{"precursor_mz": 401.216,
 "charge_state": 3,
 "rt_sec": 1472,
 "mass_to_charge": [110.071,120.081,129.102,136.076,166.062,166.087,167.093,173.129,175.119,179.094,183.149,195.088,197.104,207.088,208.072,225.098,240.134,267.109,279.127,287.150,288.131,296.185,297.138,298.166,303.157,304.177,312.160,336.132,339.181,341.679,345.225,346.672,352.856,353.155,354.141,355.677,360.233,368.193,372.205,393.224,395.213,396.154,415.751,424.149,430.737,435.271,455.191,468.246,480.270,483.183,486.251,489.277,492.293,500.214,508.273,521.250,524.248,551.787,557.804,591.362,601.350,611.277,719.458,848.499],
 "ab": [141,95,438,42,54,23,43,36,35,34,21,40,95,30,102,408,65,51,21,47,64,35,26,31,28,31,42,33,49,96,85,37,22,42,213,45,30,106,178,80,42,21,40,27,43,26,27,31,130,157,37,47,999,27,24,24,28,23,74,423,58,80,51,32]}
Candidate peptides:
1. SHEEKVFRAV 99%
Modifications: none; Chemical formula: C53H84N16O16; Monoisotopic mass: 1200.6251 Da; Explained intensity: 66%; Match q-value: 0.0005; From protein: Coatomer subunit delta (ARCN1, P48444); Residues: 138-147; Protein's organism: Homo sapiens; Neutral mass: 1200.626 Da
Ion assignments:
ion	m/z
y3	345.23
y4	492.29
y5	591.36
y5²⁺	296.19
y6	719.46
y6²⁺	360.23
y7	848.50
y8²⁺	489.28
y9²⁺	557.80
y9³⁺	372.21
b2	225.10
b3	354.14
b4	483.18
b5	611.28
b6²⁺	355.68
y7-H2O²⁺	415.75
y8-H2O²⁺	480.27
b2-H2O	207.09
b3-H2O	336.13
b5-H2O²⁺	297.14
b6-H2O²⁺	346.67
a2	197.10
a4	455.19
precursor-H2O³⁺	395.21
internal HE	267.11
internal FR	304.18
internal HEE	396.15
internal HEEK	524.25
immonium H	110.07
immonium F	120.08

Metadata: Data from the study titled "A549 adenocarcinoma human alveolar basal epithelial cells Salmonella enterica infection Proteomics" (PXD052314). Species in the dataset: Escherichia coli and Homo sapiens. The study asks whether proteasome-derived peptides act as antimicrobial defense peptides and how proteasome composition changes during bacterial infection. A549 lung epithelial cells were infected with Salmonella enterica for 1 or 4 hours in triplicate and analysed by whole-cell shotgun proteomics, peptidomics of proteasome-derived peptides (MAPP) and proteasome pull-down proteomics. Recorded for this sample: strain: A549; material: cells. Protease: none. Fragmentation was carried out by HCD, with Orbitrap Exploris 480 as the instrument.